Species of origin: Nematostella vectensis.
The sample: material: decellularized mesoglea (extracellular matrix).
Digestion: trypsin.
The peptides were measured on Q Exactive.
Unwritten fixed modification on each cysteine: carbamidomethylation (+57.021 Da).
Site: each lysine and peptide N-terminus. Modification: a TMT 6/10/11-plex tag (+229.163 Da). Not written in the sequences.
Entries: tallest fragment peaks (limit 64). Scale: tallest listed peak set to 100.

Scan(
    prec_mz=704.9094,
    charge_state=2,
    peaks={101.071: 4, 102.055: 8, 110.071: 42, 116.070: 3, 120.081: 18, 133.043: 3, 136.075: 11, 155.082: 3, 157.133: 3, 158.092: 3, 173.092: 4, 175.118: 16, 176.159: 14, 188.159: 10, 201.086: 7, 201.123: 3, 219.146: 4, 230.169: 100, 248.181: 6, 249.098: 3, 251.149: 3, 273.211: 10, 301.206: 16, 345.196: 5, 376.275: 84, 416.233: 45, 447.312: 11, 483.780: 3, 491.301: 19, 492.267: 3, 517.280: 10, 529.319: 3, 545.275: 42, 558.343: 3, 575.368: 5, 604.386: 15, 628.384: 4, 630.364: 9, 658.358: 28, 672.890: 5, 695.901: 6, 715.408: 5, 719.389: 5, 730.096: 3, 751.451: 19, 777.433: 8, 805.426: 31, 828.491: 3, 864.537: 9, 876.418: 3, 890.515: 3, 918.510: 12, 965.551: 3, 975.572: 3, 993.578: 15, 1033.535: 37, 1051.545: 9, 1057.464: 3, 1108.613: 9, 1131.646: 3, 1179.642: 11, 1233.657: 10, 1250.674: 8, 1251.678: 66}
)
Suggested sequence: ADELFLDK - 0.99
Chemical formula: C59[13C]8H107N11[15N]2O19
Calculated monoisotopic mass: 1407.8015 Da
Precursor error: +1.9 ppm
Bond coverage: 7 of 7
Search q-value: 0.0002
From protein: Spermatogenesis-associated protein 20-like TRX domain-containing protein (NEMVEDRAFT_v1g171824, A7SLB5)
Location: 558-565
Precursor neutral mass: 1407.804 Da
Order not shown by the fragments: none
Peak labels: 102.06 imm. E | 120.08 imm. F | 230.17 intact tag | 273.21 a1 | 301.21 b1 | 376.28 y1 | 416.23 b2 | 491.30 y2 | 517.28 a3 | 545.28 b3 | 604.39 y3 | 630.36 a4 | 658.36 b4 | 695.90 parent-H2O^2 | 751.45 y4 | 777.43 a5 | 805.43 b5 | 864.54 y5 | 890.52 a6 | 918.51 b6 | 975.57 y6-H2O | 993.58 y6 | 1033.54 b7 | 1108.61 y7